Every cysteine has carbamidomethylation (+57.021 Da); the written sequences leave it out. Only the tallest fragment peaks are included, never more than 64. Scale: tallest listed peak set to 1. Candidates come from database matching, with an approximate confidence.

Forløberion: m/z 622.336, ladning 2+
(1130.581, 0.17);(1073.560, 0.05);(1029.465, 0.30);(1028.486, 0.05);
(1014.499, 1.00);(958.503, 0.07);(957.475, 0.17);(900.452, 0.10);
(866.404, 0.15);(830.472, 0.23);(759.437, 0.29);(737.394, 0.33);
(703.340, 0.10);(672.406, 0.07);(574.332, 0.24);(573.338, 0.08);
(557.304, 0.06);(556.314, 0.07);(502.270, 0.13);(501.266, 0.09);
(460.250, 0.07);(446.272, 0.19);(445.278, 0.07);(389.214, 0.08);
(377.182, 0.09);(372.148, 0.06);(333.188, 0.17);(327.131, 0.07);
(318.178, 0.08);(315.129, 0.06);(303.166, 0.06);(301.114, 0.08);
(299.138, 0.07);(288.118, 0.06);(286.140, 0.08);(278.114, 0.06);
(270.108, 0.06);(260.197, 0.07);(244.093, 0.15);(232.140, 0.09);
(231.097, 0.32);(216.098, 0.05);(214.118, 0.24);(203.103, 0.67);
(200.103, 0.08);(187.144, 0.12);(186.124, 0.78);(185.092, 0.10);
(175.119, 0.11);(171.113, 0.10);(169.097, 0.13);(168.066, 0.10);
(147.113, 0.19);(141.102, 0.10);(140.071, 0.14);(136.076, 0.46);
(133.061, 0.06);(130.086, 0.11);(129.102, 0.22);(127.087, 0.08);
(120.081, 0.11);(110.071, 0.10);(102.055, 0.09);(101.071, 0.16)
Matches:
#1 IGDQASVQNALK - 0.99
Theoretical neutral mass: 1242.6568 Da
Intensity explained: 20%
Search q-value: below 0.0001
Source protein: Nesprin-1 (SYNE1, Q8NF91)
Location: 7051-7062
Species: Homo sapiens
Measured neutral mass: 1242.657 Da
Fragment assignments: y(1) = 147.113; y(2) = 260.197; y(4) = 445.278; y(5) = 573.338; y(6) = 672.406; y(7) = 759.437; y(8) = 830.472; y(10) = 1073.560; y(11) = 1130.581; b(2) = 171.113; b(3) = 286.140; y(1)-H2O = 129.102; y(1)-NH3 = 130.086; y(5)-NH3 = 556.314; imm. Q = 101.071
Probable second peptide in the scan: TEGGYYQITGR, 2+, precursor 622.80. Ions: y(1) = 175.119; b(2) = 231.097; y(2) = 232.140; b(3) = 288.118; y(3) = 333.188; y(4) = 446.272; y(5) = 574.332; y(6) = 737.394; y(7) = 900.452; y(8) = 957.475; y(9) = 1014.499

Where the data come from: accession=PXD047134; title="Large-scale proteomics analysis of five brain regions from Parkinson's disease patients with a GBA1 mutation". The sample originates from Homo sapiens. Experimental condition: material: brain tissue; clinical group: idiopathic Parkinson's disease. Enzyme: trypsin. The spectra come from Q Exactive HF, and fragmentation was by HCD.